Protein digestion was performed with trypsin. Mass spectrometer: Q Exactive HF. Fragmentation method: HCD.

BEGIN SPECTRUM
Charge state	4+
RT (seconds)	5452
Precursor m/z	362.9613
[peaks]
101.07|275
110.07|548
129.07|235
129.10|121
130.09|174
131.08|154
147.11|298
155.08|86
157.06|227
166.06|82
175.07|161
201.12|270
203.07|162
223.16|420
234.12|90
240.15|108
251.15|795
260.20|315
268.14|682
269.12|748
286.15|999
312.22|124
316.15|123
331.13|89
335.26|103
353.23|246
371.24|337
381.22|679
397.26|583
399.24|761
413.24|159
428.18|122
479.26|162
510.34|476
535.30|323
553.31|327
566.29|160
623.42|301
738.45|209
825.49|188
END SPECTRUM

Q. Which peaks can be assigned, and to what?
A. y1+ = 147.11, y2+ = 260.20, y3+ = 397.26, y4+ = 510.34, y5+ = 623.42, y5++ = 312.22, y6+ = 738.45, y7++ = 413.24, b2+ = 286.15, b3+ = 399.24, b5+ = 553.31, y1-H2O+ = 129.10, y1-NH3+ = 130.09, b2-H2O+ = 268.14, b2-NH3+ = 269.12, b3-H2O+ = 381.22, b4-NH3+ = 479.26, b5-H2O+ = 535.30, a3+ = 371.24, GA-CO internal = 101.07, GA internal = 129.07, PG internal = 155.08, SD-CO internal = 175.07, SD internal = 203.07, IH-CO internal = 223.16, IH internal = 251.15, SDI internal = 316.15, GASD internal = 331.13, PGASD internal = 428.18, imm(H) = 110.07

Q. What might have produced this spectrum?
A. ERLPGASDIIHIK
Reliability: 99%
Also possible: nothing close

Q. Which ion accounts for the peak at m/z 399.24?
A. The peak at m/z 399.24 belongs to b3+, i.e. the first 3 residues (ERL), charge 1+.

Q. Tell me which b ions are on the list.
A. b2, b3 and b5.

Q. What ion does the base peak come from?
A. m/z 286.15 represents b2+, namely the first 2 residues (ER), charge 1+.

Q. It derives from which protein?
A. Small ribosomal subunit protein eS4 (rps-4, Q9N3X2, Caenorhabditis elegans), residues 198 to 210.